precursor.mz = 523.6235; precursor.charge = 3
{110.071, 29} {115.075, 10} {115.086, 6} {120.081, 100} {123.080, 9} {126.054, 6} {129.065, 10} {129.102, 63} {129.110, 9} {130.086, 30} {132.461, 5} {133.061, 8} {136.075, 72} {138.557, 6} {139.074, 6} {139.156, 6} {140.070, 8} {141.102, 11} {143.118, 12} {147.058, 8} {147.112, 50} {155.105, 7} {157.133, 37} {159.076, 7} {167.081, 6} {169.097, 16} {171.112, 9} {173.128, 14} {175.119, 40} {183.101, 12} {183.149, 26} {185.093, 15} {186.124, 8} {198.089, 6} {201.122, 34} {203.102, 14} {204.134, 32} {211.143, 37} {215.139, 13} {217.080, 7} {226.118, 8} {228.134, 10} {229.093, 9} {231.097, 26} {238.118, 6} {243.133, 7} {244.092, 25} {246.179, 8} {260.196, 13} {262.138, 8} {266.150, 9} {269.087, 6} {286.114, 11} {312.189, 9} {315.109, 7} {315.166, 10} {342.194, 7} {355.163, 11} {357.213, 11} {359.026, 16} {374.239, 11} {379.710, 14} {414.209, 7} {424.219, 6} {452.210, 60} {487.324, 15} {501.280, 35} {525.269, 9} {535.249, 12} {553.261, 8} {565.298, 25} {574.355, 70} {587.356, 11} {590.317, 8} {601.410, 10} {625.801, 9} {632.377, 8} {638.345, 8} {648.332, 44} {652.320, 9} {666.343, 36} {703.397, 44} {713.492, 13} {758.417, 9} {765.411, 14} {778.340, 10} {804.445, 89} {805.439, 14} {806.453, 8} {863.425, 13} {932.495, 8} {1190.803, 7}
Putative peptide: LPPAGETVTESLNLK 99%
Elemental formula: C69H117N17O24 | Monoisotopic mass: 1567.8457 Da | Explained intensity: 42% | Protein: Coiled-coil domain-containing protein 86 (Ccdc86, Q9JJ89) | Protein positions: 263-277 | Protein's organism: Mus musculus | Precursor neutral mass: 1567.849 Da | Order not fixed by the main ion series: L1-P2, P3-E6
Marked peaks: 129.102 is y1-H2O; 130.086 is y1-NH3; 147.112 is y1; 183.149 is a2; 211.143 is b2; 226.118 is internal PAG; 260.196 is y2; 266.150 is internal PPA; 315.166 is internal SLN; 355.163 is internal PAGE; 357.213 is y3-NH3; 374.239 is y3; 452.210 is internal PPAGE; 487.324 is y4; 553.261 is internal PPAGET; 565.298 is b6; 574.355 is y5; 638.345 is a7; 648.332 is b7-H2O; 666.343 is b7; 703.397 is y6; 765.411 is b8; 804.445 is y7

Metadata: The sample was sourced from Mus musculus. Sample conditions: strain: Pkd1 flox/flox; Pax8rtTA; TetOCre; material: primary kidney cell culture; extract: anti-Anks3 immunoprecipitate, 75 kDa gel band. Proteins were digested with trypsin. Mass spectrometer: Q Exactive Plus.